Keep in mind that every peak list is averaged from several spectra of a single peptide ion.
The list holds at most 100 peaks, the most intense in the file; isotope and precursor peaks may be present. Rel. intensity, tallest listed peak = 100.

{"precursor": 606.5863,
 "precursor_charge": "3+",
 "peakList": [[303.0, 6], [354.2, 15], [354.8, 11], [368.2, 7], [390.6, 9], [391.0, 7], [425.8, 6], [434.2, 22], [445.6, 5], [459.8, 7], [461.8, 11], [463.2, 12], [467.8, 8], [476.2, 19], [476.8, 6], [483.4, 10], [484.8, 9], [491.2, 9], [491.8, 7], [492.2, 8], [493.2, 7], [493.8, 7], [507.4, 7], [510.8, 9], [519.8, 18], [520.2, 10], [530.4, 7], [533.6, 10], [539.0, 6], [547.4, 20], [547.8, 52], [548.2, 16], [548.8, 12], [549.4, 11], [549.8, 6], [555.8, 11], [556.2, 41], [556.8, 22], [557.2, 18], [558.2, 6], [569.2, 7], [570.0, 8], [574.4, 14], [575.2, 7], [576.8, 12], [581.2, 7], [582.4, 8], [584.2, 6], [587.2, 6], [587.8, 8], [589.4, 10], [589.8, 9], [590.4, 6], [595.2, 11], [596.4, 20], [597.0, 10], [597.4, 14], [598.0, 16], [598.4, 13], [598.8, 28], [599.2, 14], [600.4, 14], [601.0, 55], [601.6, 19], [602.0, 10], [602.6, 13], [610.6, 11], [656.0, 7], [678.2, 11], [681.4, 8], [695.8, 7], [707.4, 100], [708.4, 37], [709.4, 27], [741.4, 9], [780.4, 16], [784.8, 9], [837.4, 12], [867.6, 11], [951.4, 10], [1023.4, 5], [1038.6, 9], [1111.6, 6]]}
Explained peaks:
354.2  y5^2
390.6  b8^2
434.2  y6^2
463.2  y3
476.2  b10^2
519.8  y8^2
547.4  b11-H2O^2
556.2  b11^2
569.2  y9^2
601.0  prec-H2O^3
678.2  b13^2
681.4  b7
707.4  y5
708.4  y5 M+1
780.4  b8
837.4  b9
951.4  b10
1038.6  y8
1111.6  b11
ID: AGHDGENVGNC[Carbamidomethyl]PFC[Carbamidomethyl]QR, 0.99
Modifications: carbamidomethylation on C11 and carbamidomethylation on C14
Theoretical neutral mass: 1816.7370 Da
Bond coverage: 6 of 15

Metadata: Source species: Danio rerio. Ions fragmented via CID. Fragment masses are of low resolution, good to about 0.5 m/z.